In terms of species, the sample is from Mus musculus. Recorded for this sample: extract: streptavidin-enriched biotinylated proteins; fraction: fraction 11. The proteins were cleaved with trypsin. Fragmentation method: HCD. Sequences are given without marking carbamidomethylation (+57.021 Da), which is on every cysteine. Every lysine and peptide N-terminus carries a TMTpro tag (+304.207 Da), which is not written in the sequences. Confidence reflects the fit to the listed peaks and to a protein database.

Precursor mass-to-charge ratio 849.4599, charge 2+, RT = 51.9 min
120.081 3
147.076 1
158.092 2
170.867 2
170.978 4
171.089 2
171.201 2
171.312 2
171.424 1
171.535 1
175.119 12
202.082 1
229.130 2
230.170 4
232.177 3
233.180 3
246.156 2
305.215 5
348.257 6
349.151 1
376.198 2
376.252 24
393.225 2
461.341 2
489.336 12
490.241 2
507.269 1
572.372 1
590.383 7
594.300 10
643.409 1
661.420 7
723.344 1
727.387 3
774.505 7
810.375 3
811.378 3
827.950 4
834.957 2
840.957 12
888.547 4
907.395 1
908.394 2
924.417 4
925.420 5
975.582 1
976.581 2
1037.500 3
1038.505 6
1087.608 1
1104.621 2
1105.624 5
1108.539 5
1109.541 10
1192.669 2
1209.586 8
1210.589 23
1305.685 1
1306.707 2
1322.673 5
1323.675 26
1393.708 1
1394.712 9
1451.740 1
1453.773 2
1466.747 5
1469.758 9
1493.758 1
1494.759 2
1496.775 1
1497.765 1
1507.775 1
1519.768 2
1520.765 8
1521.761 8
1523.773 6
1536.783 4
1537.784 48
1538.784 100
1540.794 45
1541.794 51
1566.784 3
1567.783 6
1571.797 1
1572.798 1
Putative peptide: AITALNSESNFAR
Probability correct: 0.99
Elemental formula: C67[13C]7H121N19[15N]2O24; Theoretical neutral mass: 1696.9069 Da; Error: -1.0 ppm; Matched intensity: 25%; Backbone bonds with an ion: 12 of 12; Protein: Citrate synthase, mitochondrial (Cs, Q9CZU6); Organism: Mus musculus; Precursor neutral mass: 1696.905 Da; Specificity: one end was not made by the enzyme; Order not shown by the fragments: none
Peak assignments:
120.08,imm F
158.09,y1-NH3
175.12,y1
229.13,y2-NH3
246.16,y2
305.22,whole tag
348.26,a1
349.15,internal-SNF
376.20,y3-NH3
376.25,b1
393.23,y3
461.34,a2
489.34,b2
490.24,y4-NH3
507.27,y4
572.37,b3-H2O
590.38,b3
594.30,y5
643.41,b4-H2O
661.42,b4
723.34,y6
774.51,b5
810.38,y7
888.55,b6
907.40,y8-NH3
924.42,y8
975.58,b7
1037.50,y9
1104.62,b8
1108.54,y10
1209.59,y11
1322.67,y12